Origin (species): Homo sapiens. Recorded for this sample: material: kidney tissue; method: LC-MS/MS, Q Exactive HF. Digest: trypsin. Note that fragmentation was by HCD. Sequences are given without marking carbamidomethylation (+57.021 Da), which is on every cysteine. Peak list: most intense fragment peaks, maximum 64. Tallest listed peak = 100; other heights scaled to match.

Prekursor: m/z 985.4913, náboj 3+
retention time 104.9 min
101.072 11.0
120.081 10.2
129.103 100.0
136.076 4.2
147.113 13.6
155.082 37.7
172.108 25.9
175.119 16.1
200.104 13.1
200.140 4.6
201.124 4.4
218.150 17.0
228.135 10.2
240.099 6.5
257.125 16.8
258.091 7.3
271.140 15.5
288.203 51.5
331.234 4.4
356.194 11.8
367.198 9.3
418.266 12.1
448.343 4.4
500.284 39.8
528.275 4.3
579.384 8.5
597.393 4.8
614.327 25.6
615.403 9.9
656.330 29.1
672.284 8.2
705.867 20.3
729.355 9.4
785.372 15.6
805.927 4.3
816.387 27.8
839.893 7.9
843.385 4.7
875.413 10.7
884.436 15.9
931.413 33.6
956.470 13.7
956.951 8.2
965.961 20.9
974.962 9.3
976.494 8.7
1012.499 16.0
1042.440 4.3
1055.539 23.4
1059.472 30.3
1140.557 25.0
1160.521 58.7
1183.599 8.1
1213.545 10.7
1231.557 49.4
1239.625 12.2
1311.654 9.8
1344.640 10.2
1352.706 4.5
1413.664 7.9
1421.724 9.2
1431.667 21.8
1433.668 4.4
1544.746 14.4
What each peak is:
m/z 175.119: y1 +R
m/z 288.203: y2 +L
m/z 500.284: y4 +PD
m/z 614.327: y5 +N
m/z 729.355: y6 +D
m/z 816.387: y7 +S
m/z 931.413: y8 +D
m/z 1059.472: y9 +Q
m/z 1160.521: y10 +T
m/z 1231.557: y11 +A
m/z 1344.640: y12 +L
m/z 1431.667: y13 +S
m/z 1544.746: y14 +L
m/z 172.108: b1 +(carb)-K
m/z 356.194: b3 +PS
m/z 843.385: b7
m/z 956.470: b8 +L
m/z 1055.539: b9 +V
m/z 528.275: b9^2+
m/z 1183.599: b10 +Q
m/z 1311.654: b11 +Q
m/z 656.330: b11^2+
m/z 705.867: b12^2+ +V
m/z 805.927: b14^2+ +LS
m/z 1042.440: y9-17
m/z 1213.545: y11-18
m/z 1413.664: y13-18
m/z 200.140: internal VQ-28
m/z 201.124: internal LS
m/z 228.135: internal VQ
m/z 257.125: internal QQ
m/z 672.284: internal PSETQE
m/z 101.072: immonium Q
Rank 1: (carb)-KPSETQELVQQVLSLATQDSDNPDLR
How sure: confident, 99%
Mods: carbamylation on the N-terminus
Formula: C123H204N36O48
Backbone bonds with an ion: 20 of 25
Protein: AP-2 complex subunit beta (AP2B1, P63010)
Position in protein: 495-520
Stretches of unproven order: P2-S3, E4-E7, P23-D24